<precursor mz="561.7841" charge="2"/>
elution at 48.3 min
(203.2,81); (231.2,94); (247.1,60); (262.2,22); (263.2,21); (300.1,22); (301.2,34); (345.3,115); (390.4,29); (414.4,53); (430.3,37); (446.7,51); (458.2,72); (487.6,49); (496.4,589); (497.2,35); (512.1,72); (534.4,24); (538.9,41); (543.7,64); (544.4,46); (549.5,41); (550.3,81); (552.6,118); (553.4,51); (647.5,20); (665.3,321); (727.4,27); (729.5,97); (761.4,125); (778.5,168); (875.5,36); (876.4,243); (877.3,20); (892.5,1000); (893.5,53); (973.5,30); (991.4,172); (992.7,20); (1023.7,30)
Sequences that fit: {"VMNLDRFDL": 0.99}
Modified residues: none
Elemental formula: C49H79N13O15S
Theoretical neutral mass: 1121.5539 Da
Precursor mass error: -0.3 ppm
Share of listed intensity explained: 82%
Backbone bonds with an ion: 8 of 8
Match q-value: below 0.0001
Observed mass: 1121.554 Da
Stretches of unproven order: none
Fragment assignments:
247.1 → y2
550.3 → y4
665.3 → y5
778.5 → y6
892.5 → y7
1023.7 → y8
231.2 → b2
345.3 → b3
458.2 → b4
729.5 → b6
876.4 → b7
991.4 → b8
496.4 → b8^2+
761.4 → y6-17
875.5 → y7-17
973.5 → b8-18
203.2 → a2
552.6 → p-18^2+
877.3 → b7 iso1
893.5 → y7 iso1

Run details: The sample was sourced from Verticillium longisporum. Experimental condition: strain: Vl43; material: culture supernatant (exoproteome); medium: simulated xylem medium; time: 4 days in test medium after 4 days pre-culture. Digestion protease: trypsin. MS2 spectra: CID, acquired on LTQ Orbitrap Velos. The fragment scans are low resolution (about ±0.5 m/z).